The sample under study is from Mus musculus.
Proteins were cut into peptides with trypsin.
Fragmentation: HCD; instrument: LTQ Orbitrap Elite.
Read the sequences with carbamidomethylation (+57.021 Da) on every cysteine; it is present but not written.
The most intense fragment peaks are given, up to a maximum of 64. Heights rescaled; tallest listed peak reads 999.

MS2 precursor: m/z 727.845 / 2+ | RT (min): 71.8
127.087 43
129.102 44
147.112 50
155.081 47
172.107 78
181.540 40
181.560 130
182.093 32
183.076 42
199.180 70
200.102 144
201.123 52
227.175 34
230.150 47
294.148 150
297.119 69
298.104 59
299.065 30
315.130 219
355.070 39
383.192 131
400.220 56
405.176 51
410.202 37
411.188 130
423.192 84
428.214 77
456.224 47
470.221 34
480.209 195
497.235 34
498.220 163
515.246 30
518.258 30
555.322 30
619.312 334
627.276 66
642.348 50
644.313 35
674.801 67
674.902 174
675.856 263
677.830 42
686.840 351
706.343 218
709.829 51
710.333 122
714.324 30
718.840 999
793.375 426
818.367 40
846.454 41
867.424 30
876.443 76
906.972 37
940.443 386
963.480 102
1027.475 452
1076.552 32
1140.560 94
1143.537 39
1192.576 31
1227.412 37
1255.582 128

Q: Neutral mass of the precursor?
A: Result 1453.675 Da; calc: (m/z − 1.00728) × 2.

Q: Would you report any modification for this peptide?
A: Yes, report oxidation on M12.

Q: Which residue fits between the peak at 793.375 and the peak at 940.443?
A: Measured gap 147.068 versus residue mass 147.068: a match to phenylalanine (F).

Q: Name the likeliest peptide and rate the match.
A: QADLSFSSPVEM(+15.99)K
Conf.: 99%

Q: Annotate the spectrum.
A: [(129.10, "y1-H2O"), (147.11, "y1"), (172.11, "a2"), (182.09, "b2-H2O"), (183.08, "b2-NH3"), (200.10, "b2"), (201.12, "int LS"), (230.15, "y2-CH4SO"), (294.15, "y2"), (297.12, "b3-H2O"), (298.10, "b3-NH3"), (315.13, "b3"), (400.22, "a4"), (405.18, "y3-H2O"), (410.20, "b4-H2O"), (411.19, "b4-NH3"), (423.19, "y3"), (428.21, "b4"), (497.24, "b5-H2O"), (498.22, "b5-NH3"), (515.25, "b5"), (619.31, "y5"), (642.35, "y6-CH4SO"), (706.34, "y6"), (718.84, "p-H2O²⁺"), (793.38, "y7"), (818.37, "b8-H2O"), (876.44, "y8-CH4SO"), (940.44, "y8"), (963.48, "y9-CH4SO"), (1027.48, "y9"), (1140.56, "y10"), (1143.54, "b11-H2O"), (1255.58, "y11")]

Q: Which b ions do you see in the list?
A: b2, b3, b4 and b5.